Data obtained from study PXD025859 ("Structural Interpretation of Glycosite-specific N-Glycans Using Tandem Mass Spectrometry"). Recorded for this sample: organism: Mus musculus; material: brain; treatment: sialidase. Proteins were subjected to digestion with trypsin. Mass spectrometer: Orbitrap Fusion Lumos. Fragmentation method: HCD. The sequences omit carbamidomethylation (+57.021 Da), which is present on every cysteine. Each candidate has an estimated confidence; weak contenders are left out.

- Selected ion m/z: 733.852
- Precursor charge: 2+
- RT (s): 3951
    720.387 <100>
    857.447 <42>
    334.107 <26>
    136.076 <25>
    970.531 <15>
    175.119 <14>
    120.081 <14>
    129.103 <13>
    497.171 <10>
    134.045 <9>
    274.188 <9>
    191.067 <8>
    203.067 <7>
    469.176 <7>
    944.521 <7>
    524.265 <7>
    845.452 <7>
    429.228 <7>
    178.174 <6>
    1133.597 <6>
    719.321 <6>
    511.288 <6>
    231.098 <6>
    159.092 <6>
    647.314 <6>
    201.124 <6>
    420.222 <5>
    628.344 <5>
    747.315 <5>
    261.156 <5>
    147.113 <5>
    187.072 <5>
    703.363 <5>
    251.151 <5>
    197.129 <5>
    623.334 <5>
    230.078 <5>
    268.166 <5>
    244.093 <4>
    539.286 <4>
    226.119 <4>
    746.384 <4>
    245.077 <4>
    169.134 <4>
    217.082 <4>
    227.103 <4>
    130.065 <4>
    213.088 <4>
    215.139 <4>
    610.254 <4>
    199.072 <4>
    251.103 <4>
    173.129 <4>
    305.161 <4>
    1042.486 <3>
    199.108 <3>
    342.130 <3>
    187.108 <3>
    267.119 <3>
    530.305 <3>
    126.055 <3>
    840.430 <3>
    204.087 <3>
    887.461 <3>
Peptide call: SDMYLHPVAMFR
P(correct): 99%
Mods: none; Chemical formula: C66H99N17O17S2; Calculated monoisotopic mass: 1465.6846 Da; Explained intensity: 62%; Backbone bonds with an ion: 8 of 11; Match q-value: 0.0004; Peptide ends: one end was not made by the enzyme
Annotated peaks: 175.119 -> y1+ +R, 524.265 -> y4+ +AMF, 623.334 -> y5+ +V, 720.387 -> y6+ +P, 857.447 -> y7+ +H, 429.228 -> y7++, 970.531 -> y8+ +L, 1133.597 -> y9+ +Y, 203.067 -> b2+ +SD, 334.107 -> b3+ +M, 497.171 -> b4+ +Y, 610.254 -> b5+ +L, 747.315 -> b6+ +H, 305.161 -> y2-NH3+, 703.363 -> y6-NH3+, 469.176 -> a4+, 719.321 -> a6+, 169.134 -> int. PV-CO, 197.129 -> int. PV, 251.151 -> int. LH, 268.166 -> int. PVA, 120.081 -> imm F, 136.076 -> imm Y